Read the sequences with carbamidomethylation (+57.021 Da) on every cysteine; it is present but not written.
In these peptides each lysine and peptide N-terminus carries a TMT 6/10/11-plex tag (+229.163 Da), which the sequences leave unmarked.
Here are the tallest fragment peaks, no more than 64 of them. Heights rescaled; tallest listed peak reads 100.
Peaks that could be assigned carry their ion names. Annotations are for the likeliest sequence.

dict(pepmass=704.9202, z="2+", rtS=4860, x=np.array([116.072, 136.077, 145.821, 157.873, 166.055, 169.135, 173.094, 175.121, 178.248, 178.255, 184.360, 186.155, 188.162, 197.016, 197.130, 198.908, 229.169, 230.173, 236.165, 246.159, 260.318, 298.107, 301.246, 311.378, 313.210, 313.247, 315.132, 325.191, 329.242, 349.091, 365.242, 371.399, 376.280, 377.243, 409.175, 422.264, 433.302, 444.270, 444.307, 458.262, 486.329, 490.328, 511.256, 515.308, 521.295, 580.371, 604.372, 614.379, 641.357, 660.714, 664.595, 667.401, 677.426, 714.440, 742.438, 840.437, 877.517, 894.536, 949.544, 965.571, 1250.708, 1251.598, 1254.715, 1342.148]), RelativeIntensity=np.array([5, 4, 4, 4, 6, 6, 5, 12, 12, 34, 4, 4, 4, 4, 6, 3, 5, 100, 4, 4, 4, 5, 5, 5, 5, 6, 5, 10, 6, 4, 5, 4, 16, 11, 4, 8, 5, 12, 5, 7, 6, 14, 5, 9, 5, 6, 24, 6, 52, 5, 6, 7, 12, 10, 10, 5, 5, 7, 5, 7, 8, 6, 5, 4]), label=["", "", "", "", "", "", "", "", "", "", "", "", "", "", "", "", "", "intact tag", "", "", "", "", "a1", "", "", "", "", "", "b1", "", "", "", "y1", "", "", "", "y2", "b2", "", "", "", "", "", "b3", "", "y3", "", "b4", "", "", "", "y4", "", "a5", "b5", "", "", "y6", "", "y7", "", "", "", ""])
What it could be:
1. VDAVQSFGK: almost certain
Modified residues: only the fixed ones; Elemental formula: C58[13C]8H107N13[15N]2O18; Precursor error: +9.3 ppm; Share of listed intensity explained: 35%; Cleavages seen: 8 of 8; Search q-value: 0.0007; Protein: Cysteine desulfurase IscS (iscS, B8FQR1); Species: Desulfitobacterium hafniense

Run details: The sample analysed here came from Desulfitobacterium hafniense DCB-2. Sample conditions: strain: DCB-2; material: cells; extract: OFF-Gel peptide fraction; fraction: 06. The protease used was trypsin. Run on Orbitrap Fusion Lumos, fragmented with HCD.